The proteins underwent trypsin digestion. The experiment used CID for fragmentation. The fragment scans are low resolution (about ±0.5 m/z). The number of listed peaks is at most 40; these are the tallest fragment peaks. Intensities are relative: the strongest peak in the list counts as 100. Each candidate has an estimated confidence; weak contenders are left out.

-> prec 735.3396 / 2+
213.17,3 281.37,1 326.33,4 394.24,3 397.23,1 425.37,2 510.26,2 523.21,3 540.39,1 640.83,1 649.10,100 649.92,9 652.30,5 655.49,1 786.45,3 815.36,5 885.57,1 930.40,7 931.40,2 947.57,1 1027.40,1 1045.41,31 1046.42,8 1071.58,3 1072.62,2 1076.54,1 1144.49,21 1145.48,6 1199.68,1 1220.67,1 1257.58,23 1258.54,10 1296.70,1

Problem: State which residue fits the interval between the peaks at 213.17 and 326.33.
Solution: That is a gap of 113.16, so it matches leucine or isoleucine (L/I) (residue mass 113.08).

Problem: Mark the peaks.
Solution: y8 = 1045.41, y10 = 1257.58, y9 = 1144.49, y10 iso1 = 1258.54, y8 iso1 = 1046.42, y7 = 930.40, y5 = 652.30, y6 = 815.36, b3 = 326.33, y4 = 523.21, b2 = 213.17, y3 = 394.24, b4 = 425.37, y7 iso1 = 931.40, b8 = 947.57, b9 = 1076.54, b6 = 655.49, y8-H2O = 1027.40, b5 = 540.39

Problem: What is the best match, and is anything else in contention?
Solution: IVIVDDYEESC(cam)K
Certainty: 90%

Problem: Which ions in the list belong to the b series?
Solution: b2, b3, b4, b5, b6, b8 and b9.